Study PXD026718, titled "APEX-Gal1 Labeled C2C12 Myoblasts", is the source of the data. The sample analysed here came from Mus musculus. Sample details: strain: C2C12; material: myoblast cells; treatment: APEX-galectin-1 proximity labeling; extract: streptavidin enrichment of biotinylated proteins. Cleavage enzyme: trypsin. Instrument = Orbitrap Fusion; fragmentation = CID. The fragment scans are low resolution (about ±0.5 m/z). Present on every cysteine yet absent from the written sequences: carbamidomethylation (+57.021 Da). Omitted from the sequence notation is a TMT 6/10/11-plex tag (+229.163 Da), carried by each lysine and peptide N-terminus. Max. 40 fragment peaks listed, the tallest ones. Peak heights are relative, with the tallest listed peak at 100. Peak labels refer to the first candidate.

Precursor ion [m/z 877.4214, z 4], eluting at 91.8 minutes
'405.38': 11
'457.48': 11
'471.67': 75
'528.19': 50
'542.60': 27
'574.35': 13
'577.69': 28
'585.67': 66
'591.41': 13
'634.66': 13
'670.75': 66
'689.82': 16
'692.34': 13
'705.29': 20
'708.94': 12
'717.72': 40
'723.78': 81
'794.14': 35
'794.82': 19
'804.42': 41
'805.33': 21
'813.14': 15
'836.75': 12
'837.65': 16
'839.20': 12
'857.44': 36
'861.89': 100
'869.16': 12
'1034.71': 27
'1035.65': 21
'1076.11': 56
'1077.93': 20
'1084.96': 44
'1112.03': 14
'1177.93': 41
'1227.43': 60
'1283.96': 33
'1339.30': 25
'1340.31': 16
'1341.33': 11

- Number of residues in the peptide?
  It has 26 residues.

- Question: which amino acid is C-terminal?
  The residue is arginine (R).

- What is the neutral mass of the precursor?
  The expression (m/z − 1.00728) × 4 evaluates to 3505.656 Da.

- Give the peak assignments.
  405.38 [y3 +ETR]; 591.41 [y5 +AD]; 692.34 [y6 +T]; 839.20 [y7 +M(ox)]; 1339.30 [y11]; 1177.93 [y18(2+)]; 1227.43 [y19(2+) +V]; 1283.96 [y20(2+) +L]; 574.35 [b3 +SQE]; 705.29 [b4 +M]; 804.42 [b5 +V]; 471.67 [b6(2+) +H]; 528.19 [b7(2+) +L]; 577.69 [b8(2+) +V]; 634.66 [b9(2+) +N]; 813.14 [b10(2+) +K]; 689.82 [b14(3+)]; 1084.96 [b15(2+) +T]; 723.78 [b15(3+)]; 794.14 [b17(3+) +PD]; 836.75 [b18(3+) +Q]; 1077.93 [b24(3+)]; 805.33 [b5 13C]; 1340.31 [y11 13C]

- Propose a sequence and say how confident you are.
    SQEMVHLVNKEPSETPDQCM(ox)TADETR [firm]

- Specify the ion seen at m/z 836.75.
  The peak at m/z 836.75 belongs to b18(3+), i.e. the first 18 residues (SQEMVHLVNKEPSETPDQ), charge 3+.

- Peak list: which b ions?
  b3, b4, b5, b6, b7, b8, b9, b10, b14, b15, b17, b18 and b24.

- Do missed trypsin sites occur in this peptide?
  1, located after K10.